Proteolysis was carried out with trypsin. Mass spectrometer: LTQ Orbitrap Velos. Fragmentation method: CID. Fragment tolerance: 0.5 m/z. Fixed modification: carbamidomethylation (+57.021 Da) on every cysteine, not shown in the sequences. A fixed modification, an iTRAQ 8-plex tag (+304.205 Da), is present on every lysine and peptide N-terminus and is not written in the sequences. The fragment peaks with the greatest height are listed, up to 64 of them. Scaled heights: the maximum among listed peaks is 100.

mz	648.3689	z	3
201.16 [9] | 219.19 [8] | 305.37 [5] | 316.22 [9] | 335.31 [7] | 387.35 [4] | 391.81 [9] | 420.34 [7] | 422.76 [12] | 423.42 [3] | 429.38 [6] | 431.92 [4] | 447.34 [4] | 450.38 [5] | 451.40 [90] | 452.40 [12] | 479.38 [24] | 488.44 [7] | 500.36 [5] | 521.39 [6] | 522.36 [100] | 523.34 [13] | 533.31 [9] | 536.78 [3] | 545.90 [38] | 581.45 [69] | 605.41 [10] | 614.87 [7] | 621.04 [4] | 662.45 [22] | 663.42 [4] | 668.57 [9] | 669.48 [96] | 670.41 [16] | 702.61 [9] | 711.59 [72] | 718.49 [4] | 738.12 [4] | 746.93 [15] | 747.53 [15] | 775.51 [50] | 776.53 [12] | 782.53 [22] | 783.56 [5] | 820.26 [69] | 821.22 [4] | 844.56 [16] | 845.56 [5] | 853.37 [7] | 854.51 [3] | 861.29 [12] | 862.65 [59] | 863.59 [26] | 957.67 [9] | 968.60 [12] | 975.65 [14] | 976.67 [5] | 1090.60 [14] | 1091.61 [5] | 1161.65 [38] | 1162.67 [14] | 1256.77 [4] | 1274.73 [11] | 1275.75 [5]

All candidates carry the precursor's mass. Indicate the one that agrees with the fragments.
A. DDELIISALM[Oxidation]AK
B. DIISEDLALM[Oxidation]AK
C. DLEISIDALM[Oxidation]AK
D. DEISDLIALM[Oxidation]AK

Answer: C
The counts of b and y ions that match are 11 for A, 14 for B, 17 for C and 12 for D.

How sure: 0.99
Peak assignments: 522.36 is y2; 669.48 is y3; 451.40 is y1; 711.59 is b10²⁺; 581.45 is b8²⁺; 862.65 is b5; 775.51 is b4; 1161.65 is b8; 545.90 is b7²⁺; 863.59 is b5+i; 479.38 is b6-H2O²⁺; 782.53 is y4; 662.45 is b3; 670.41 is y3+i; 844.56 is b5-H2O; 746.93 is b11²⁺; 1090.60 is b7; 1162.67 is b8+i; 975.65 is b6; 523.34 is y2+i; 776.53 is b4+i; 968.60 is y6; 452.40 is y1+i; 1274.73 is b9; 391.81 is y4²⁺; 533.31 is b2; 702.61 is b10-H2O²⁺; 957.67 is b6-H2O; 488.44 is b6²⁺; 420.34 is b1; 335.31 is y3²⁺; 1275.75 is b9+i; 976.67 is b6+i; 1091.61 is b7+i; 845.56 is b5-H2O+i; 783.56 is y4+i; 738.12 is b11-H2O²⁺; 1256.77 is b9-H2O; 663.42 is b3+i; 536.78 is b7-H2O²⁺